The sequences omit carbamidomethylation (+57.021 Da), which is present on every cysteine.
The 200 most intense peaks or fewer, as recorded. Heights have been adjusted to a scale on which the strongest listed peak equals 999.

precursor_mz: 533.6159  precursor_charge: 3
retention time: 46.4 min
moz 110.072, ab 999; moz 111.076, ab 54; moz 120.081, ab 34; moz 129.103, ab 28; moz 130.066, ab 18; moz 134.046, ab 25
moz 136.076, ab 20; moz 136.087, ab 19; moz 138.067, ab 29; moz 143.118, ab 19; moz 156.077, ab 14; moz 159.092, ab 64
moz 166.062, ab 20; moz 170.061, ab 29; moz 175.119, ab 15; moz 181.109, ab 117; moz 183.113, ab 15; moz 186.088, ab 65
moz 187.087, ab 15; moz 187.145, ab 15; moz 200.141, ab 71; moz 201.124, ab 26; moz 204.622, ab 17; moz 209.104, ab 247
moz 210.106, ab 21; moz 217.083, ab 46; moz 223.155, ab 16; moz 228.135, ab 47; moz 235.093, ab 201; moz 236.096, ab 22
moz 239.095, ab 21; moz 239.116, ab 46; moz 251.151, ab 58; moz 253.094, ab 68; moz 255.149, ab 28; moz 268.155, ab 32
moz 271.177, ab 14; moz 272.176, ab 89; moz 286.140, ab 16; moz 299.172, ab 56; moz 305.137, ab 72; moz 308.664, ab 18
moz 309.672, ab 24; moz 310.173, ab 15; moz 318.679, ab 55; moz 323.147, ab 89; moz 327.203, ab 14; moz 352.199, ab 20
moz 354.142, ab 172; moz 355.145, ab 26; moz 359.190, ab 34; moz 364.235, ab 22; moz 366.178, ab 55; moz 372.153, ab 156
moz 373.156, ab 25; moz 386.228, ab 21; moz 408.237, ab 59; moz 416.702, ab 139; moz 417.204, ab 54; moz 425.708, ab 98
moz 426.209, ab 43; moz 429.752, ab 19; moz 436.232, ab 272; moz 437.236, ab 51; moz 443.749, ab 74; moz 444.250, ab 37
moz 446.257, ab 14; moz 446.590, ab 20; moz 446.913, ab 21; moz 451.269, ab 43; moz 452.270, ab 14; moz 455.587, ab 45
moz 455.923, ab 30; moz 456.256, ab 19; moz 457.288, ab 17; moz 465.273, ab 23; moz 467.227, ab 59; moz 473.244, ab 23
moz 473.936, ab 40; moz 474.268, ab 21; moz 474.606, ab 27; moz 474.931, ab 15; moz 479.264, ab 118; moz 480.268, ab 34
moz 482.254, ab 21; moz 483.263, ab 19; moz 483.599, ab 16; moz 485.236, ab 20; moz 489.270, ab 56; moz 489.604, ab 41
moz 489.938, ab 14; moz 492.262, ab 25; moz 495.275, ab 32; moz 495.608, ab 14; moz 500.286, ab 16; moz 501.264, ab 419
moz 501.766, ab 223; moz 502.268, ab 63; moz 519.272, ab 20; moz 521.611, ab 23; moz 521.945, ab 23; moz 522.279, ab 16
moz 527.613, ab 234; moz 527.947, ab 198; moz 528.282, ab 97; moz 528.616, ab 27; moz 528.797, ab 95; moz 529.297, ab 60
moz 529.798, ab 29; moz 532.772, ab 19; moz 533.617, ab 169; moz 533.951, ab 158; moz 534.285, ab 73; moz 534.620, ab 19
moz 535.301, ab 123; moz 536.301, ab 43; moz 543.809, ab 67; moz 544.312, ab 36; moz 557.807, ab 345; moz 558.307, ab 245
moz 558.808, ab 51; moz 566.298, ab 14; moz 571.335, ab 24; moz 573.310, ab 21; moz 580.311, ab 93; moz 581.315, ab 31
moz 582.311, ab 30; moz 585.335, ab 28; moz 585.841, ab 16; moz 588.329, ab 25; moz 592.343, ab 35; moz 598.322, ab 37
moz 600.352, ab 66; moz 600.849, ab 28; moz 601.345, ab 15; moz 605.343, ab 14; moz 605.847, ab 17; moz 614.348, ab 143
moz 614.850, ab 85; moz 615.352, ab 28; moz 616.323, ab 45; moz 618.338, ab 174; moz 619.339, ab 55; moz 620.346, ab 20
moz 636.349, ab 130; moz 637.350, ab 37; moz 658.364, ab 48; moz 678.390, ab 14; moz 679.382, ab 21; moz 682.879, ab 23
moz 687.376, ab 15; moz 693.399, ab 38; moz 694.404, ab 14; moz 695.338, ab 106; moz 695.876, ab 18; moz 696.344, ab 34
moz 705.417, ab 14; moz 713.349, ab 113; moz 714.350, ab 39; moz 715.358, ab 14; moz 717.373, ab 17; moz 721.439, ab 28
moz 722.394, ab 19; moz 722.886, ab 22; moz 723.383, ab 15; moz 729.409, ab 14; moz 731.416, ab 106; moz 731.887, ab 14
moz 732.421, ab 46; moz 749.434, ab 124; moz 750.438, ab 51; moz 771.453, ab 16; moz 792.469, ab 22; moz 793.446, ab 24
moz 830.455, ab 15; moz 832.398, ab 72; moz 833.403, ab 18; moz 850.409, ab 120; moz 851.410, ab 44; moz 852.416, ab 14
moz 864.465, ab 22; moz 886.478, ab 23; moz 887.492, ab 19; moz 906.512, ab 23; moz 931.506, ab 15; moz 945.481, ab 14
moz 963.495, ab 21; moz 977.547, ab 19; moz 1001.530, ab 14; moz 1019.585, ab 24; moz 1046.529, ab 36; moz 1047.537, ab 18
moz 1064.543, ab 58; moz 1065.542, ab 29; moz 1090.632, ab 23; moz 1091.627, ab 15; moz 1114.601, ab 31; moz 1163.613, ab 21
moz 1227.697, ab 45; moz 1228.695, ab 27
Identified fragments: immonium H = 110.072 | immonium H isotope = 111.076 | y1 = 134.046 | a2 = 181.109 | int. VT-18 = 183.113 | int. AN = 186.088 | int. NI-28 = 200.141 | int. VT = 201.124 | b2 = 209.104 | b2 isotope = 210.106 | y2-18 = 217.083 | int. LH-28 = 223.155 | int. NI = 228.135 | y2 = 235.093 | y2 isotope = 236.096 | int. HT = 239.116 | int. LH = 251.151 | int. HD = 253.094 | b5(2+) = 268.155 | int. ANI = 299.172 | b3-18 = 305.137 | b6-18(2+) = 309.672 | b6-18(2+) isotope = 310.173 | b6(2+) = 318.679 | b3 = 323.147 | int. NIV = 327.203 | int. TLH = 352.199 | y3-18 = 354.142 | y3-18 isotope = 355.145 | int. LIH = 364.235 | int. LHD = 366.178 | y3 = 372.153 | y3 isotope = 373.156 | a4 = 408.237 | y7-18(2+) = 416.702 | y7-18(2+) isotope = 417.204 | y7(2+) = 425.708 | y7(2+) isotope = 426.209 | b4 = 436.232 | b4 isotope = 437.236 | b8(2+) = 443.749 | b8(2+) isotope = 444.250 | int. VTLH = 451.269 | int. VTLH isotope = 452.270 | y4-18 = 467.227 | y8-18(2+) = 473.244 | int. LHDL = 479.264 | int. LHDL isotope = 480.268 | y8(2+) = 482.254 | y4 = 485.236 | b9-18(2+) = 492.262 | b9(2+) = 501.264 | b9(2+) isotope = 501.766 | b9(2+) 2nd isotope = 502.268 | precursor-18(3+) = 527.613 | precursor-18(3+) isotope = 527.947 | precursor-18(3+) 2nd isotope = 528.282 | precursor-18(3+) 3rd isotope = 528.616 | precursor(3+) = 533.617 | precursor(3+) isotope = 533.951 | precursor(3+) 2nd isotope = 534.285 | precursor(3+) 3rd isotope = 534.620 | b5 = 535.301 | b5 isotope = 536.301 | b10(2+) = 557.807 | b10(2+) isotope = 558.307 | b10(2+) 2nd isotope = 558.808 | y5-18 = 580.311 | y5-18 isotope = 581.315 | y10(2+) = 582.311 | y5 = 598.322 | b11-18(2+) = 605.343 | b11-18(2+) isotope = 605.847 | b11(2+) = 614.348 | b11(2+) isotope = 614.850 | b11(2+) 2nd isotope = 615.352 | b6-18 = 618.338 | b6-18 isotope = 619.339 | b6-18 2nd isotope = 620.346 | b6 = 636.349 | b6 isotope = 637.350 | b12(2+) = 682.879 | y6-18 = 695.338 | y12(2+) = 695.876 | y6-18 isotope = 696.344 | y6 = 713.349 | y6 isotope = 714.350 | y6 2nd isotope = 715.358 | a7 = 721.439 | b7-18 = 731.416 | b7-18 isotope = 732.421 | b7 = 749.434 | b7 isotope = 750.438 | y7-18 = 832.398 | y7-18 isotope = 833.403 | y7 = 850.409 | y7 isotope = 851.410 | y7 2nd isotope = 852.416 | y8-18 = 945.481 | y8 = 963.495 | b9 = 1001.530 | y9-18 = 1046.529 | y9-18 isotope = 1047.537 | y9 = 1064.543 | y9 isotope = 1065.542 | b10 = 1114.601 | y10 = 1163.613 | b11 = 1227.697 | b11 isotope = 1228.695
Match: HANIVTLHDLIHTD, probability 99%
Monoisotopic mass: 1597.8213 Da
Mass error: +2.9 ppm
Matched intensity: 79%
Species: Homo sapiens
Order not fixed by the main ion series: H1-A2

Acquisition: The sample material stems from Homo sapiens. Fragment ions were generated by HCD.